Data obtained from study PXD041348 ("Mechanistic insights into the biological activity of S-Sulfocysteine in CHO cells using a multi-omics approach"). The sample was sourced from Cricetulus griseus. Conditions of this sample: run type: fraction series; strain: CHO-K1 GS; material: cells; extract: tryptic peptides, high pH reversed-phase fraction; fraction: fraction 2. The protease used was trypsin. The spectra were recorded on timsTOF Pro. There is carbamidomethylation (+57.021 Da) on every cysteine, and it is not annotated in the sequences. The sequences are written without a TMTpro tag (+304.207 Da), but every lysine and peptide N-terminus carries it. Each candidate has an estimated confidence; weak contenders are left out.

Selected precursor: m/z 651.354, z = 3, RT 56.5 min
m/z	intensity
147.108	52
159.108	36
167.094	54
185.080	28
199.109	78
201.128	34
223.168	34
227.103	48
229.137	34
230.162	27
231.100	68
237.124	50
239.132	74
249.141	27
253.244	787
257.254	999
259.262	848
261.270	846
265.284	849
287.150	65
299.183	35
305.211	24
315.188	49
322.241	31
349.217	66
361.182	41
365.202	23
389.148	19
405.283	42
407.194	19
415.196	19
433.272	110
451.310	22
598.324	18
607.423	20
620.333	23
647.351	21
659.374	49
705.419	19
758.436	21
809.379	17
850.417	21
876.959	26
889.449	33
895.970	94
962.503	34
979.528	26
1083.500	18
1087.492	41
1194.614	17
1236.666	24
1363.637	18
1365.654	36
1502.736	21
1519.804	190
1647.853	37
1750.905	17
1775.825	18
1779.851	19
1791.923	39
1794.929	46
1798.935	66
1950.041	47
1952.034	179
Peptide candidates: {"QPEVTNPCDRK": "90%"}
Mods: only the fixed ones; Calculated monoisotopic mass: 1951.0442 Da; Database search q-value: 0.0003
Ion assignments: 607.423 = y2 | 979.528 = y5 | 1194.614 = y7 | 647.351 = y8(2+) | 1519.804 = y10 | 433.272 = b1 | 659.374 = b3 | 758.436 = b4 | 705.419 = y3-17 | 962.503 = y5-17 | 1502.736 = y10-17 | 405.283 = a1